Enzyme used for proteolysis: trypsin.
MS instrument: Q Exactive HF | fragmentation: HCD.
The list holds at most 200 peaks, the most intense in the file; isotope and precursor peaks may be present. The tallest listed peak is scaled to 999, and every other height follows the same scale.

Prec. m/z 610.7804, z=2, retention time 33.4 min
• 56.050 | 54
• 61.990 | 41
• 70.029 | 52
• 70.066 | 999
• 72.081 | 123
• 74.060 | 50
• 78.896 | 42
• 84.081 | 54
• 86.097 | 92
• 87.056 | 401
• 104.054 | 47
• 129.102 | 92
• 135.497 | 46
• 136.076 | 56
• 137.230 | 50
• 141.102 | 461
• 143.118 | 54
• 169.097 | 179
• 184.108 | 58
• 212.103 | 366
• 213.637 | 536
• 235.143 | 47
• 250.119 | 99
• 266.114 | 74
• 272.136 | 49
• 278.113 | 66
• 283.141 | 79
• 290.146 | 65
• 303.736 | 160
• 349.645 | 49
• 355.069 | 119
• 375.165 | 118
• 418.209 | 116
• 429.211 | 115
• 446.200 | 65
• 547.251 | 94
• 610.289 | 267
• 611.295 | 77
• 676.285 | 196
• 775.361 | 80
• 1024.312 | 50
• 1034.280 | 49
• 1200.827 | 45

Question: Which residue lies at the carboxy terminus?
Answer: D = aspartate.

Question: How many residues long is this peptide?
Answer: Its length is 10 residues.

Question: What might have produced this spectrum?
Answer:
1. APNYVEQERD, probability 99%

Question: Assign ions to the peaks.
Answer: imm. P (70.066) | a2 (141.102) | imm. N (87.056) | int(PN) (212.103) | y5 (676.285) | b2 (169.097) | imm. V (72.081) | int(PNY) (375.165) | a4 (418.209) | int(NY-CO) (250.119) | y4 (547.251) | y6 (775.361) | b3 (283.141) | b3-NH3 (266.114) | int(NY) (278.113) | y2 (290.146) | b4 (446.200) | int(PN-CO) (184.108) | imm. Y (136.076) | y2-H2O (272.136)

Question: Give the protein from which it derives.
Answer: IMP dehydrogenase/GMP reductase (GuaB) (R53137_KAKDMLNK_00532, A0ABM9MRT8), residues 310 to 319 (not unique: other genes encoding it, 1).

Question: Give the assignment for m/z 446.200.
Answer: m/z 446.200: b4, the first 4 residues (APNY), charge 1+.